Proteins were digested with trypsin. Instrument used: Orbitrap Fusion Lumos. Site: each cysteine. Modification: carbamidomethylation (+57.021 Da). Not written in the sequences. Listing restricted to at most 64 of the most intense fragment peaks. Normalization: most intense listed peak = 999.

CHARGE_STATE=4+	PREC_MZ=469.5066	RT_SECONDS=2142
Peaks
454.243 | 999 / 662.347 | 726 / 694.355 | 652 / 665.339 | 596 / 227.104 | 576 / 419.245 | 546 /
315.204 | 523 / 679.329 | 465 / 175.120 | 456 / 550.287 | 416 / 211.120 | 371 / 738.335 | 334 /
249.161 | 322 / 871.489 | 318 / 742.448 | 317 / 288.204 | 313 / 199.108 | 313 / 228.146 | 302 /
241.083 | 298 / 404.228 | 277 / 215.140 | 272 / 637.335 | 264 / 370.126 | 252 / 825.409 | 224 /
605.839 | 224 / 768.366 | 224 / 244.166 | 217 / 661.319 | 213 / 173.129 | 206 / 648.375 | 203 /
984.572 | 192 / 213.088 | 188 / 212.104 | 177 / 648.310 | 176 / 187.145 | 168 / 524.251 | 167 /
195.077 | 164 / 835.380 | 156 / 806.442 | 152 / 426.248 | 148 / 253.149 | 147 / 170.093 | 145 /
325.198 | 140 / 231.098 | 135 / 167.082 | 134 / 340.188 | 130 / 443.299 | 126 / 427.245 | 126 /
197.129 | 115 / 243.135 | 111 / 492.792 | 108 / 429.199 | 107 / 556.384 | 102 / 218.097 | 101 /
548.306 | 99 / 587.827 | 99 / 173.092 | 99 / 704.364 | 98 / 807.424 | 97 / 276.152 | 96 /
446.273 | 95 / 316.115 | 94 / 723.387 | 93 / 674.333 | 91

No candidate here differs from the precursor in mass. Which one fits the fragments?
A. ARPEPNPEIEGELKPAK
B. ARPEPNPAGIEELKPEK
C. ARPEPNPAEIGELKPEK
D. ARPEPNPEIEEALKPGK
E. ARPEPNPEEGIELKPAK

ARPEPNPEIEGELKPAK (A).

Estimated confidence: 99%
Peak assignments: 211.120 -> b2-17; 228.146 -> b2; 276.152 -> b5^2+; 315.204 -> y3; 316.115 -> internal EGE; 325.198 -> b3; 340.188 -> internal PEI; 404.228 -> y11^3+; 426.248 -> a4; 427.245 -> y8-18^2+; 429.199 -> internal EIEG; 443.299 -> y4; 454.243 -> b4; 492.792 -> y9^2+; 548.306 -> y10-18^2+; 556.384 -> y5; 605.839 -> y11^2+; 648.310 -> b6-17; 665.339 -> b6; 742.448 -> y7; 871.489 -> y8; 984.572 -> y9